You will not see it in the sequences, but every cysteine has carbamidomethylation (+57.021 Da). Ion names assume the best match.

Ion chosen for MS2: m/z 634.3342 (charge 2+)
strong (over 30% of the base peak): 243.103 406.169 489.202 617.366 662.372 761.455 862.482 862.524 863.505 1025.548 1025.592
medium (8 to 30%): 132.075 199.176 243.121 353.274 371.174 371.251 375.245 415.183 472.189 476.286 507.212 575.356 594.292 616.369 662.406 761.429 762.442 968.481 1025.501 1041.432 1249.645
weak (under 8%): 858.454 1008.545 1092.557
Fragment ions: 476.29: y4 | 575.36: y5 | 662.37: y6 | 761.46: y7 | 862.48: y8 | 1025.55: y9 | 243.10: b2 | 406.17: b3 | 507.21: b4 | 1008.55: y9-17 | 489.20: b4-18
Match: NQYTVSVTSIR
Probability correct: 99%
Lower-ranked matches: n/a
Elemental formula: C54H90N16O19 | Monoisotopic mass: 1266.6568 Da | Intensity explained: 44% | Bond coverage: 6 of 10 | Protein: Vacuolar protein-sorting-associated protein 25 (D915_000441, A0A4E0S3C8) | Location: 46-56 | Organism: Fasciola hepatica | Residues whose order the peaks leave open: N1-Q2, T8-R11

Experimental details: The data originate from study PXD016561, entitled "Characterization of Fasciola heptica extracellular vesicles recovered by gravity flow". Species sampled: Fasciola hepatica. The study characterises the protein cargo of extracellular vesicles released in vitro by adult Fasciola hepatica and isolated by a gravity flow dialysis method, comparing it with vesicles from differential centrifugation, and tests their immunomodulatory effects on murine dendritic cells. The deposited data are a shotgun proteomics identification of the gravity-flow vesicles. Sample details: material: extracellular vesicles from excretory-secretory products; time: adult stage, 5 h culture; extract: gravity flow dialysis isolation. The proteins had been digested by trypsin.